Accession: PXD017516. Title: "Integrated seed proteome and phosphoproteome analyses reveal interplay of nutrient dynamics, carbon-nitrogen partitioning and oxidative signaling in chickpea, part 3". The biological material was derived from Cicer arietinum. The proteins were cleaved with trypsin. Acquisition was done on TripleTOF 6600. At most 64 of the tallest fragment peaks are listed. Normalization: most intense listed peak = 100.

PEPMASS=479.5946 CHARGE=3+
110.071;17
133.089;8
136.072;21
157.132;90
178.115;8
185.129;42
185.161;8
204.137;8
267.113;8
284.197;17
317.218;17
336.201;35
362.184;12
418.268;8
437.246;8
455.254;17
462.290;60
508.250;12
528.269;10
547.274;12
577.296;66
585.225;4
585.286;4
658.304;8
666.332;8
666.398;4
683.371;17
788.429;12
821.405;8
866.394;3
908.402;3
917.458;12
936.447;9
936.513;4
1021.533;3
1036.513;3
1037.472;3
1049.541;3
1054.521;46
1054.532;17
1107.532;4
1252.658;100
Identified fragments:
204.137  y2 +GK
317.218  y3 +L
547.274  y5 +DD
788.429  y7 +LQ
917.458  y8 +E
1054.521  y9 +H
577.296  y10(2+) +V
1252.658  y11 +V
683.371  y12(2+) +L
185.129  b2 +AL
284.197  b3 +V
658.304  y6-17
1036.513  y9-18
437.246  b8-17(2+)
157.132  a2
508.250  internal-HELQ
110.071  Imm-H
Assignment: ALVVHELQDDLGK, 99%
Formula: C63H105N17O21
Precursor mass error: -3.6 ppm
Explained intensity: 64%
Backbone bonds with an ion: 9 of 12
Source protein: Superoxide dismutase [Cu-Zn] (LOC101512334, A0A1S2YKP6)
Residues: 169-181
Organism: Cicer arietinum
Order not fixed by the main ion series: L7-Q8, G12-K13